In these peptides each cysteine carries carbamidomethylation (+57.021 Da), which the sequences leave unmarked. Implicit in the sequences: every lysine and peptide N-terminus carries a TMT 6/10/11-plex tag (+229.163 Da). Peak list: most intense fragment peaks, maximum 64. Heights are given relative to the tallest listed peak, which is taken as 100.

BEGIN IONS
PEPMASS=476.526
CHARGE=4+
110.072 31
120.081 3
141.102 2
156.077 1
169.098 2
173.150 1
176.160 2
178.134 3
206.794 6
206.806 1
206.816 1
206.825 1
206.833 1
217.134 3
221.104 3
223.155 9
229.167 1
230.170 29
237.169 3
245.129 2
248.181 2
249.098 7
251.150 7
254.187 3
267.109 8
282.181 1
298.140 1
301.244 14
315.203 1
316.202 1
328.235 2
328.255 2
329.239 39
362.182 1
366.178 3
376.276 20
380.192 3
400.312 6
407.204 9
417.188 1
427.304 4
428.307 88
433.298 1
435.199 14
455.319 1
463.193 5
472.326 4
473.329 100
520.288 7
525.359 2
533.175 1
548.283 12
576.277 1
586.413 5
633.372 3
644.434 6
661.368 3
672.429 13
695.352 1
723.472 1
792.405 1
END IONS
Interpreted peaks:
376.276 y1
473.329 y2
237.169 y2^2
586.413 y3
723.472 y4
329.239 b1
428.307 b2
525.359 b3
672.429 b4
455.319 y2-H2O
301.244 a1
400.312 a2
644.434 a4
217.134 internal-PF-CO
223.155 internal-HI-CO
245.129 internal-PF
249.098 internal-EH-H2O
251.150 internal-HI
267.109 internal-EH
362.182 internal-EHI-H2O
366.178 internal-VEH
380.192 internal-EHI
533.175 internal-S[Phospho]VEH
110.072 imm(H)
120.081 imm(F)
230.170 tag ion
Ranked matches:
1. VVPFIS[Phospho]VEHIPK | 99%
Modified residues: phosphorylation on S6 | Theoretical neutral mass: 1902.0786 Da | Order not shown by the fragments: I5-E8

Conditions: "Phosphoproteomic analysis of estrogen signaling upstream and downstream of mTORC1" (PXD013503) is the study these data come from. Sample from Homo sapiens. Recorded for this sample: strain: MCF-7; material: cells; mixed conditions: estrogen; estrogen plus rapamycin. Instrument used: Q Exactive.